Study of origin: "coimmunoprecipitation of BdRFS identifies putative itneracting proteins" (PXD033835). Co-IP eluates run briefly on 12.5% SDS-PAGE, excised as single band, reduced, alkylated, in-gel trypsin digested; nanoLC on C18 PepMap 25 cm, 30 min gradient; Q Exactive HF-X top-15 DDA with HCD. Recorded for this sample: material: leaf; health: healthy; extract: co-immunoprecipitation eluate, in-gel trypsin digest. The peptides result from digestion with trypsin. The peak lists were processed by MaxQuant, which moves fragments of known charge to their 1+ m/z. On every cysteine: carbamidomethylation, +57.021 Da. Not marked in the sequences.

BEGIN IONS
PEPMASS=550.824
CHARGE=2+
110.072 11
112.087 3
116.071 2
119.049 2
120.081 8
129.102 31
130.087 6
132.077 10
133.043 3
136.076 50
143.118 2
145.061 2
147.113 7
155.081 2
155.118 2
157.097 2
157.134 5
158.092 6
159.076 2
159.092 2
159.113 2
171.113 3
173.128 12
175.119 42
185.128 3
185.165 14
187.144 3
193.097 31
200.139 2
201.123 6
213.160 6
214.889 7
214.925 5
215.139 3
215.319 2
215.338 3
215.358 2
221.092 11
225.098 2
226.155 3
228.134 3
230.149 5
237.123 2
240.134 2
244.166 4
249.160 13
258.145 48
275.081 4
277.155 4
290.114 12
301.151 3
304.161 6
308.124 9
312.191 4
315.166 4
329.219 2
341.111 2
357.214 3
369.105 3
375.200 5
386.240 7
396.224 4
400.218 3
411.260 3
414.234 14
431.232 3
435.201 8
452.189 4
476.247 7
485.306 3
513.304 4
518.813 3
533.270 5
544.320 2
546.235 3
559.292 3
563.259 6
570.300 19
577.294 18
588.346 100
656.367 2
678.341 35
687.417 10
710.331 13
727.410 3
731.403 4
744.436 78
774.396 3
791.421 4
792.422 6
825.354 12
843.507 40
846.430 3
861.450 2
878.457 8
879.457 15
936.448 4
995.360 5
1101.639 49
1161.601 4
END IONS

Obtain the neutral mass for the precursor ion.
First m/z − 1.00728, then × 2: 1099.633 Da.

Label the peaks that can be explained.
175.119: y1, 588.346: y5, 687.417: y6, 744.436: y7, 843.507: y8, 145.061: b2, 258.145: b3, 357.214: b4, 414.234: b5, 513.304: b6, 158.092: y1-NH3, 727.410: y7-NH3, 240.134: b3-H2O, 396.224: b5-H2O, 230.149: a3, 329.219: a4, 386.240: a5, 485.306: a6, 112.087: R-NH3 immonium

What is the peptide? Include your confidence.
SGIVGVPTSKR
Estimated probability: 0.99
Competing matches: none